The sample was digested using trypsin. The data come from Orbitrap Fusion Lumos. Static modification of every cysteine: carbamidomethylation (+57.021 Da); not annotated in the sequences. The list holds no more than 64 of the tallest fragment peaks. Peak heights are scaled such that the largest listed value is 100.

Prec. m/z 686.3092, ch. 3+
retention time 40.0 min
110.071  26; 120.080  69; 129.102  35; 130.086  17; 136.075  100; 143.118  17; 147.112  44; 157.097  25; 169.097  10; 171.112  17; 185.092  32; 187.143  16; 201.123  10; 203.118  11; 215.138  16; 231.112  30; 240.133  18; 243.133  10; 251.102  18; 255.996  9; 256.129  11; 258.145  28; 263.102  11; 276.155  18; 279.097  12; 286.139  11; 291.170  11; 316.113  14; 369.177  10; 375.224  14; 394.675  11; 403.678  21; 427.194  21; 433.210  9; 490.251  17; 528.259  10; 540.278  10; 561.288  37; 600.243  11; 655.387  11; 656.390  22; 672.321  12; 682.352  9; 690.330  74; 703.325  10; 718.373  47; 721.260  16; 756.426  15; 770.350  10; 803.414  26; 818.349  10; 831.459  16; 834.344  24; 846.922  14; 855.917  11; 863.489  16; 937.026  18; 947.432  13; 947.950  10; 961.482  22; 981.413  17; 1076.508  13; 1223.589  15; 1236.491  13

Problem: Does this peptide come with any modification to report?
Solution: Yes. What should be reported: oxidation on M4 and deamidation on N9.

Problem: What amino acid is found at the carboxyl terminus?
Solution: K, lysine.

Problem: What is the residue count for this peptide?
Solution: Peptide length = 18 residues.

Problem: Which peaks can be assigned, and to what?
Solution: 147.11: y_1, 276.16: y_2, 375.22: y_3, 490.25: y_4, 561.29: y_5, 690.33: y_6, 803.41: y_7, 961.48: y_9, 1076.51: y_10, 1223.59: y_11, 947.43: y_17^2+, 279.10: b_2, 721.26: b_6, 834.34: b_7, 981.41: b_8, 129.10: y_1-H2O, 130.09: y_1-NH3, 258.15: y_2-H2O, 672.32: y_6-H2O, 600.24: b_5-CH4SO, 770.35: b_7-CH4SO, 1236.49: b_11-H2O, 251.10: a_2, 143.12: internal GI-CO, 171.11: internal GI, 187.14: internal TI-CO, 215.14: internal TI, 243.13: internal IE, 263.10: internal FN[Deamidated], 286.14: internal ADV, 316.11: internal EAD, 433.21: internal GIFN[Deamidated], 110.07: immonium H, 120.08: immonium F, 136.08: immonium Y

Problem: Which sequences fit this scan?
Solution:
* YDTM[Oxidation]HGIFN[Deamidated]GTIEADVEK [probable, 90%]
* YDTMH[Oxidation]GIFN[Deamidated]GTIEADVEK [outside chance, 5%]
The site of the modification is ambiguous.

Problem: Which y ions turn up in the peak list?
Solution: y1, y2, y3, y4, y5, y6, y7, y9, y10, y11 and y17.

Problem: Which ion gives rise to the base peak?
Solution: The peak at m/z 136.075 is the ion immonium Y, which here means the immonium ion of tyrosine.

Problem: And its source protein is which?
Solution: Glyceraldehyde-3-phosphate dehydrogenase (gap, A0A0S3UIF6), residues 49 to 66 (not unique: other genes encoding it, 1).

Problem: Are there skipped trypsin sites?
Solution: There are none.